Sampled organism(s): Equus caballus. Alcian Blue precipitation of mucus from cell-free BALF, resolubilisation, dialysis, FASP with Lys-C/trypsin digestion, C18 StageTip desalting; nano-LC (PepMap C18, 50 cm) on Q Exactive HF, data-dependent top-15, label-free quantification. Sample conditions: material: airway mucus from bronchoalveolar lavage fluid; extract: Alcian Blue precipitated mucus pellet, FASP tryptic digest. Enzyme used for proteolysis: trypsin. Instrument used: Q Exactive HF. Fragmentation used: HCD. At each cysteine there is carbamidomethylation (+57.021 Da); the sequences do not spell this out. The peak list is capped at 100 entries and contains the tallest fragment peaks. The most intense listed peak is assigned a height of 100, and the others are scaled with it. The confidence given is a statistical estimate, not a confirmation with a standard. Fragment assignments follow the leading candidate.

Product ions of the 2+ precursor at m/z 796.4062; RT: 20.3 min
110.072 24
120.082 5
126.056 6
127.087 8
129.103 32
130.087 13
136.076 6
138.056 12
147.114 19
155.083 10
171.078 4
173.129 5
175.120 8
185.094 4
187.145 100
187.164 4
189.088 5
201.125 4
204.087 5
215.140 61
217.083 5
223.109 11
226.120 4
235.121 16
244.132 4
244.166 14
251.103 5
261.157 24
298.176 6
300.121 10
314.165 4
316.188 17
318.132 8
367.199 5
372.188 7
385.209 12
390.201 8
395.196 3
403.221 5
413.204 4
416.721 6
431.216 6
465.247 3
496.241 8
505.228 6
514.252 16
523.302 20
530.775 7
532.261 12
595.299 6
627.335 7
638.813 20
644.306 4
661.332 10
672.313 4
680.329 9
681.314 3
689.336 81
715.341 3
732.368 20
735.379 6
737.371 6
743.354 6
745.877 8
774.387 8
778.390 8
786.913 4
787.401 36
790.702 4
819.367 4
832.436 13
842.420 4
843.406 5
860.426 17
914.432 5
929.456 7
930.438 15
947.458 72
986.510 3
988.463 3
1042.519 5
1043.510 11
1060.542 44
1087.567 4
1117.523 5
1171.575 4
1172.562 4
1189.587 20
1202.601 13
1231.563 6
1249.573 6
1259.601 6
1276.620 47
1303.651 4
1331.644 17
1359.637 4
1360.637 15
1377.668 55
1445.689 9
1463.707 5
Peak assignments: 129.103 = y1-H2O, 130.087 = y1-NH3, 147.114 = y1, 171.078 = internal TS-H2O, 173.129 = internal LS-CO, 187.145 = a2, 189.088 = internal TS, 201.125 = internal LS, 215.140 = b2, 217.083 = internal SE, 244.132 = y2-NH3, 261.157 = y2, 298.176 = b3-H2O, 300.121 = internal TSE-H2O, 316.188 = b3, 318.132 = internal TSE, 372.188 = y3-H2O, 385.209 = b4-H2O, 390.201 = y3, 403.221 = b4, 431.216 = internal LTSE, 505.228 = y4, 514.252 = b5-H2O, 530.775 = y9++, 532.261 = b5, 595.299 = y10++, 627.335 = b6-H2O, 638.813 = y11++, 644.306 = y5-NH3, 661.332 = y5, 680.329 = y12-H2O++, 689.336 = y12++, 715.341 = y6-NH3, 737.371 = y13-NH3++, 745.877 = y13++, 787.401 = parent-H2O++, 843.406 = b8-NH3, 929.456 = y8-H2O, 930.438 = y8-NH3, 947.458 = y8, 1043.510 = y9-NH3, 1060.542 = y9, 1171.575 = y10-H2O, 1172.562 = y10-NH3, 1189.587 = y10, 1202.601 = b11, 1259.601 = y11-NH3, 1276.620 = y11, 1303.651 = a12, 1331.644 = b12, 1360.637 = y12-NH3, 1377.668 = y12, 1445.689 = b13
Sequence: TLTSELSQARDENK (prob. 0.99)
Elemental formula: C64H110N20O27
Intensity explained: 73%
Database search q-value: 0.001
Protein match: Ezrin (EZR, F7BPT4)
Residues: 611-624
Observed mass: 1590.798 Da
Cleavage: one end was not made by the enzyme